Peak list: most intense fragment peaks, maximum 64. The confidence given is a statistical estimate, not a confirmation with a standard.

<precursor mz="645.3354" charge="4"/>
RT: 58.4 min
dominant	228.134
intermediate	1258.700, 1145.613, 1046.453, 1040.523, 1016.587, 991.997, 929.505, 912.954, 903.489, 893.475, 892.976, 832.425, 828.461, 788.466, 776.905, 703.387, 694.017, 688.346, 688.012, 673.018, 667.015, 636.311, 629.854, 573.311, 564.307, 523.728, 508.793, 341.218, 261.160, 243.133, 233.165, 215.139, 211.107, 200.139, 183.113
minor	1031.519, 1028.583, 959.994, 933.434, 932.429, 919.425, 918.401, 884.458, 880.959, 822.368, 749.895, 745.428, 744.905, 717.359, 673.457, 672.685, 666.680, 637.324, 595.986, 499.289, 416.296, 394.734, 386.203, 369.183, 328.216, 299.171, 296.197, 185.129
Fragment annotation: y3 at 416.296 | y6 at 788.466 | y6++ at 394.734 | y7 at 903.489 | y8++ at 508.793 | y9 at 1145.613 | y9++ at 573.311 | y10 at 1258.700 | y10++ at 629.854 | y11++ at 703.387 | y12++ at 776.905 | y14++ at 884.458 | y15++ at 912.954 | y17++ at 991.997 | y18++ at 1040.523 | y18+++ at 694.017 | b2 at 228.134 | b3 at 341.218 | b5 at 499.289 | y5-H2O++ at 328.216 | y9-H2O++ at 564.307 | y12-CH4SO++ at 744.905 | y13-NH3++ at 832.425 | y15-CH4SO++ at 880.959 | y17-CH4SO++ at 959.994 | y18-H2O++ at 1031.519 | b2-NH3 at 211.107 | a2 at 200.139 | int(IA) at 185.129 | int(IE-CO) at 215.139 | int(FI-CO) at 233.165 | int(IE) at 243.133 | int(FI) at 261.160 | int(NIA) at 299.171 | int(NIAS) at 386.203
Putative IDs:
* LNIASPGTGSQM(ox)FIEIDDEKKLR: high
Modifications: oxidation on M12 | Formula: C111H184N30O38S | Theoretical neutral mass: 2577.3109 Da | Mass error: +0.6 ppm | Cleavages seen: 14 of 22 | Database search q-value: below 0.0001 | From protein: 40S ribosomal protein S6 (Esi_0861_0003, D7G827) | Position in protein: 3-25

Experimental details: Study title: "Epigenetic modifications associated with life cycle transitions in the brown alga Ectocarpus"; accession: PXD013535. This sample is of Ectocarpus siliculosus origin. The proteins had been digested by trypsin. Data were collected with HCD fragmentation on Q Exactive HF-X.